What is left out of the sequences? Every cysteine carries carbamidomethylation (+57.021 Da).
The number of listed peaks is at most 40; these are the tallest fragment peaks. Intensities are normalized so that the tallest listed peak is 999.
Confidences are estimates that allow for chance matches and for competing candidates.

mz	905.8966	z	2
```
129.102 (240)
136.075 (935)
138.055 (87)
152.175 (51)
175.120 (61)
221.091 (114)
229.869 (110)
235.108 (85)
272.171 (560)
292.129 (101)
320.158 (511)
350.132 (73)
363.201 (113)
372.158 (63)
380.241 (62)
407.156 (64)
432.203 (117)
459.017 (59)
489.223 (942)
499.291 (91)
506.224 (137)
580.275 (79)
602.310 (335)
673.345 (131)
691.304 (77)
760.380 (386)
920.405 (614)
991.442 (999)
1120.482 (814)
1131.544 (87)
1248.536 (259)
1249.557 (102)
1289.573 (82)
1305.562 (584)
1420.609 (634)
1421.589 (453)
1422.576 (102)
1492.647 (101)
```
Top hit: VGYADGQEACSALGCPR
Certainty: 0.99
Mods: only the fixed ones | Monoisotopic mass: 1809.7774 Da | Cleavages seen: 14 of 16 | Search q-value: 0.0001 | Observed mass: 1809.779 Da
Explained peaks:
991.442: y9
489.223: y4
136.075: Y immonium
1120.482: y10
1420.609: y13
920.405: y8
1305.562: y12
272.171: y2
320.158: b3
760.380: y7
602.310: y5
1248.536: y11
129.102: a2
506.224: b5
673.345: y6
432.203: y3
221.091: internal GY
292.129: internal GYA
235.108: internal YA
691.304: b7
350.132: internal YAD
407.156: internal GYAD
175.120: y1

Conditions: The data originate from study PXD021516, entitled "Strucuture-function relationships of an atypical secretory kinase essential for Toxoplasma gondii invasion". The sample analysed here came from Toxoplasma gondii GT1. Protein digestion was performed with trypsin. These spectra were measured on Q Exactive Plus.